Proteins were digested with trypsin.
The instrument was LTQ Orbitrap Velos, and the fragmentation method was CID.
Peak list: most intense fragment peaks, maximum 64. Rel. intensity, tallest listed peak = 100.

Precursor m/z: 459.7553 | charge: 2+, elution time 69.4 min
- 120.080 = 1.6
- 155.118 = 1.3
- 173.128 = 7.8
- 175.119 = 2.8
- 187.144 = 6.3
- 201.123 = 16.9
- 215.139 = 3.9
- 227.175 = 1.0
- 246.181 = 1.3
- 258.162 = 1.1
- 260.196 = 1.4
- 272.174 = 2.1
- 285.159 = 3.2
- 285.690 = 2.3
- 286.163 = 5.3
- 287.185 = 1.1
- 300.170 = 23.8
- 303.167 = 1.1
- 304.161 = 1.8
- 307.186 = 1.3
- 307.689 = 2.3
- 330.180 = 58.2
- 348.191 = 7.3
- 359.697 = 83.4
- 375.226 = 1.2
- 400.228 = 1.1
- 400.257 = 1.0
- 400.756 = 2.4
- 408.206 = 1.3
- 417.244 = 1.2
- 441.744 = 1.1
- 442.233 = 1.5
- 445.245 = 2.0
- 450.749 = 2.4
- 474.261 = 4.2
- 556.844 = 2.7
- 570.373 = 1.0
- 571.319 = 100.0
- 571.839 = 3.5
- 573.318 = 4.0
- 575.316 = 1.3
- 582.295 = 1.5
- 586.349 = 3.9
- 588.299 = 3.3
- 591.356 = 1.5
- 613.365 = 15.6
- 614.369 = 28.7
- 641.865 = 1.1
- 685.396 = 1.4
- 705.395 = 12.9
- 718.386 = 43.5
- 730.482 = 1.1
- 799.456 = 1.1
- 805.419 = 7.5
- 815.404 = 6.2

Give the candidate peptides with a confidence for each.
  LSFPGLER | 0.99

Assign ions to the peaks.
y1 175.119, y2 304.161, y3 417.244, y4 474.261, y5 571.319, y5++ 286.163, y6 718.386, y6++ 359.697, y7 805.419, b2 201.123, b3 348.191, b4 445.245, b3-H2O 330.180, a2 173.128, prec-H2O++ 450.749, F immonium 120.080

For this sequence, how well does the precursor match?
We calculate m/z 459.7558, so the error is -1.1 ppm.